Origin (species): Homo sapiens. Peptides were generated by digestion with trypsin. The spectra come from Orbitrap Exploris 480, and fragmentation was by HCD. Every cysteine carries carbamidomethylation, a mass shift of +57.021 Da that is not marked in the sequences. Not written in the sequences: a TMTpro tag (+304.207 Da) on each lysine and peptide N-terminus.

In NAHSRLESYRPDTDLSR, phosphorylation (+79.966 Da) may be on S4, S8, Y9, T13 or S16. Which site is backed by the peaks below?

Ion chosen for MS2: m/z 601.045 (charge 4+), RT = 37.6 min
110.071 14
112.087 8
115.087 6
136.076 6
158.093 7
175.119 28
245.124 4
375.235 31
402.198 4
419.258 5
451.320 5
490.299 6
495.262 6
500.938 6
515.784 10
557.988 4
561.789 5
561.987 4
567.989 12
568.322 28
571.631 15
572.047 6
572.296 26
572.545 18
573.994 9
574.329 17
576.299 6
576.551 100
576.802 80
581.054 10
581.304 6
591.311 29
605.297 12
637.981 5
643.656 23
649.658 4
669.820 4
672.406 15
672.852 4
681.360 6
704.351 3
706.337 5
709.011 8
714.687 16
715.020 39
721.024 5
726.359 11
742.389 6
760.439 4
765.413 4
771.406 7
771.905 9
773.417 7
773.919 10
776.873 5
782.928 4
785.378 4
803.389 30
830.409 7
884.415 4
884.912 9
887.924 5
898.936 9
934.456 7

The fragment evidence, y10++ at 605.297, y11++ at 669.820 and y12++ at 726.359, agrees with S4 but not with S8. Checked against y9++ at 561.789, y10++ at 605.297 and y12++ at 726.359: S4 fits, no fit for Y9. When tested against y10++ at 605.297, y12++ at 726.359 and y7 at 803.389, the placement at S4 holds and the placement at T13 does not. Site assignment: S4 (NAHS(+79.97)RLESYRPDTDLSR).

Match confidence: very strong
Fragment ions: y1 (175.119) | y3 (375.235) | y5 (591.311) | y6 (706.337) | y7 (803.389) | y7++ (402.198) | y9++ (561.789) | y10++ (605.297) | y11++ (669.820) | y12++ (726.359) | b1 (419.258) | b2 (490.299) | b13+++ (637.981) | y1-NH3 (158.093) | y2-NH3 (245.124) | y7-H2O (785.378) | b9-H3PO4++ (672.852) | precursor-H3PO4++++ (576.551) | imm(H) (110.071) | imm(R-NH3) (112.087) | imm(Y) (136.076) | precursor-H3PO4++++ M+1 (576.802)